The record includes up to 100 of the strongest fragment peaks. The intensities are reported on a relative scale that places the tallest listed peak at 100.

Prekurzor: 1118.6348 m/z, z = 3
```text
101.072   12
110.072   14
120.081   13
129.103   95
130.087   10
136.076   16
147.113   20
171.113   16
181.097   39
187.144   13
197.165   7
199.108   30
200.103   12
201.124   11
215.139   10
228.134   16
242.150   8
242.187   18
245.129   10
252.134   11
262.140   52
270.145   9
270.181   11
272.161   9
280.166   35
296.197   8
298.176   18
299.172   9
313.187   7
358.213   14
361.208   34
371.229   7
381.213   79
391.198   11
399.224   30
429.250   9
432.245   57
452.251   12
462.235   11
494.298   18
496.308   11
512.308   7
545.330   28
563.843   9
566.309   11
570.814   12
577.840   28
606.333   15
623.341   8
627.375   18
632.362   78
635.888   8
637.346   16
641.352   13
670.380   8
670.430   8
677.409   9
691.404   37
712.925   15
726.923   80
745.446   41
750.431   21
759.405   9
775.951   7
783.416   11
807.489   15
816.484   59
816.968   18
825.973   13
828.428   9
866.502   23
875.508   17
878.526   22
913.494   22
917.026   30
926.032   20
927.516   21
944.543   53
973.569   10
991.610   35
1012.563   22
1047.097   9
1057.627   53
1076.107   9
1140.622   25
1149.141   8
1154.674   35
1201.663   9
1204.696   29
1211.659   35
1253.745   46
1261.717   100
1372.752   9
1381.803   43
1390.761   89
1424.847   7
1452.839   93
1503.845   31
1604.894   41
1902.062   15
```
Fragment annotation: 147.113 y1; 262.140 y2; 361.208 y3; 432.245 y4; 545.330 y5; 632.362 y6; 745.446 y7; 816.484 y8; 944.543 y9; 1057.627 y10; 1204.696 y11; 1261.717 y12; 1390.761 y13; 1503.845 y14; 1604.894 y15; 1902.062 y18; 242.187 b2; 670.430 b6; 807.489 b7; 878.526 b8; 991.610 b9; 496.308 b9^2; 1154.674 b10; 577.840 b10^2; 1253.745 b11; 627.375 b11^2; 1381.803 b12; 691.404 b12^2; 1452.839 b13; 726.923 b13^2; 825.973 b15^2; 875.508 b16^2; 926.032 b17^2; 1047.097 b19^2; 1149.141 b21^2; 129.103 y1-18; 130.087 y1-17; 927.516 y9-17; 1372.752 y13-18; 816.968 b15-18^2; 866.502 b16-18^2; 917.026 b17-18^2; 973.569 b18-18^2; 1140.622 b21-17^2; 1424.847 a13; 171.113 internal-AV; 181.097 internal-PT-18; 187.144 internal-TI-28; 199.108 internal-PT; 200.103 internal-QA; 201.124 internal-TV; 215.139 internal-TI; 228.134 internal-VQ; 242.150 internal-LQ; 245.129 internal-PF; 252.134 internal-APT-18; 270.145 internal-APT; 272.161 internal-ALS; 280.166 internal-PTV-18; 298.176 internal-PTV; 299.172 internal-VQA; 313.187 internal-LQA; 358.213 internal-LPF; 371.229 internal-SLAV; 391.198 internal-YVQ; 399.224 internal-PTVT; 429.250 internal-PFLA; 462.235 internal-YVQA; 512.308 internal-PTVTI; 566.309 internal-PFLAH; 637.346 internal-PFLAHA; 641.352 internal-PTVTIE; 101.072 immonium Q; 110.072 immonium H; 120.081 immonium F; 136.076 immonium Y
Best hit: KLPFLAHALYVQAPTVTIEGFLQALSLAVDK
Conf.: 99%
Calculated monoisotopic mass: 3352.8799 Da | Precursor mass error: +0.8 ppm | Explained intensity: 84% | Order not shown by the fragments: K1-L2, P3-A6, P14-T15

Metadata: Species: Homo sapiens. Digest: trypsin. Fragmentation = HCD.